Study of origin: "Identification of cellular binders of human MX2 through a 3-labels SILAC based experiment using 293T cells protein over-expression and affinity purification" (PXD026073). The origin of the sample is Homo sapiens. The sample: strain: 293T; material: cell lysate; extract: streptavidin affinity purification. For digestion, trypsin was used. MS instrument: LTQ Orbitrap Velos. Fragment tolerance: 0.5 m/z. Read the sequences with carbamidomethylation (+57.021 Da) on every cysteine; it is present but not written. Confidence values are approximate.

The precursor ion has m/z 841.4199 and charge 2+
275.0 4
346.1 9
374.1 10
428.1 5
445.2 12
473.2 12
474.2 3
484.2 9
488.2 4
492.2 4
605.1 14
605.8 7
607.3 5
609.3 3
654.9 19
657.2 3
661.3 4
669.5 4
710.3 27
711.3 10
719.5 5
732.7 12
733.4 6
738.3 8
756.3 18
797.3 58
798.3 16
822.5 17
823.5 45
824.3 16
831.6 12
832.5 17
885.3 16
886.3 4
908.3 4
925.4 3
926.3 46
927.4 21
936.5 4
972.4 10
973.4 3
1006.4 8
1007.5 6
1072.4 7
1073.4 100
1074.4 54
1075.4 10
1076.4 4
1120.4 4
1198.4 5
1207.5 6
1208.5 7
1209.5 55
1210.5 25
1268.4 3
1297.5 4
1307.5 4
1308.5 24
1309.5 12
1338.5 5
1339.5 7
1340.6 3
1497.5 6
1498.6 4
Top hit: GCGVVK(+8)FESPEVAER(+10), 99%
Formula: C59[13C]12H114N14[15N]6O24S | Theoretical neutral mass: 1680.8260 Da | Precursor error: -0.5 ppm | Intensity explained: 75% | Protein match: Heterogeneous nuclear ribonucleoprotein M (HNRNPM, P52272) | Protein's organism: Homo sapiens
Assignments:
275.0 4 b(3)+
346.1 9 a(4)+
374.1 10 b(4)+
428.1 5 ?
445.2 12 a(5)+
473.2 12 b(5)+
474.2 3 b(5)+ iso1
484.2 9 y(4)+
488.2 4 ?
492.2 4 ?
605.1 14 y(10)++
605.8 7 ?
607.3 5 ?
609.3 3 b(6)+
654.9 19 y(11)++
657.2 3 ?
661.3 4 ?
669.5 4 ?
710.3 27 y(6)+
711.3 10 y(6)+ iso1
719.5 5 ?
732.7 12 y(13)++
733.4 6 ?
738.3 8 b(7)-H2O+
756.3 18 b(7)+
797.3 58 y(7)+
798.3 16 y(7)+ iso1
822.5 17 ?
823.5 45 ?
824.3 16 ?
831.6 12 ?
832.5 17 precursor-H2O++
885.3 16 b(8)+
886.3 4 b(8)+ iso1
908.3 4 y(8)-H2O+
925.4 3 ?
926.3 46 y(8)+
927.4 21 y(8)+ iso1
936.5 4 ?
972.4 10 b(9)+
973.4 3 b(9)+ iso1
1006.4 8 ?
1007.5 6 ?
1072.4 7 ?
1073.4 100 y(9)+
1074.4 54 y(9)+ iso1
1075.4 10 ?
1076.4 4 ?
1120.4 4 ?
1198.4 5 b(11)+
1207.5 6 ?
1208.5 7 ?
1209.5 55 y(10)+
1210.5 25 y(10)+ iso1
1268.4 3 ?
1297.5 4 b(12)+
1307.5 4 ?
1308.5 24 y(11)+
1309.5 12 y(11)+ iso1
1338.5 5 ?
1339.5 7 ?
1340.6 3 ?
1497.5 6 b(14)+
1498.6 4 b(14)+ iso1